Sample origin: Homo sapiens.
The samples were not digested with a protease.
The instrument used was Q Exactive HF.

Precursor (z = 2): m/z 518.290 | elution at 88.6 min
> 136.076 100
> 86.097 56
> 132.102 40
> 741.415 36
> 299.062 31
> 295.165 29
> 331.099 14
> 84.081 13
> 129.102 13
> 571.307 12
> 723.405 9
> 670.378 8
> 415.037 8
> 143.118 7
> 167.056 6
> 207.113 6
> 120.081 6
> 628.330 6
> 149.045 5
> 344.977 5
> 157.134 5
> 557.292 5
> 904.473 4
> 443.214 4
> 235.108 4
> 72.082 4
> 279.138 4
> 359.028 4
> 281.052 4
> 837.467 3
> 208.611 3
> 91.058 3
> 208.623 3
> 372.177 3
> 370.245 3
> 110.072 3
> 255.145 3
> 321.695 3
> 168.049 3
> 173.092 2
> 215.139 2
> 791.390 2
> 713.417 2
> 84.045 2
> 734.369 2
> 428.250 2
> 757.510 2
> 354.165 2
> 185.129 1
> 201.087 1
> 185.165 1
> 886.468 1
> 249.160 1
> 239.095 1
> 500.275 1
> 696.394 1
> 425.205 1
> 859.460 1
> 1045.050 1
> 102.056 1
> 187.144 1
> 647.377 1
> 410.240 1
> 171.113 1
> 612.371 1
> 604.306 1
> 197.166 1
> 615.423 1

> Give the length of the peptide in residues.
Length: 9 residues.

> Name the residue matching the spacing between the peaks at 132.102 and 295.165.
The gap amounts to 163.063; the matching residue is tyrosine (Y) at residue mass 163.063.

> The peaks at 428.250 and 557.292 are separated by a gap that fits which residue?
For a gap of 129.042, the match is glutamate (E), with residue mass 129.043.

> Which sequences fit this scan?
{"GLKEELAYL": "99%"}

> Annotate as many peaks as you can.
- imm E-H2O, 84.045
- imm K-NH3, 84.081
- imm L/I, 86.097
- imm E, 102.056
- y1, 132.102
- imm Y, 136.076
- a2, 143.118
- internal LA-CO, 157.134
- b2, 171.113
- internal LA, 185.129
- internal AY-CO, 207.113
- internal AY, 235.108
- y2, 295.165
- internal EEL-H2O, 354.165
- internal EEL, 372.177
- b4-H2O, 410.240
- b4, 428.250
- internal EELA, 443.214
- internal LKEE, 500.275
- b5, 557.292
- b6, 670.378
- a7, 713.417
- b7-H2O, 723.405
- b7, 741.415
- b8-H2O, 886.468
- b8, 904.473

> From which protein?
Keratin, type I cytoskeletal 16 (KRT16, P08779), residues 243 to 251 (not unique: other genes encoding it, 1).

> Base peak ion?
The ion imm Y gives the peak at m/z 136.076; it corresponds to the immonium ion of tyrosine.

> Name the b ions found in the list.
b2, b4, b5, b6, b7 and b8.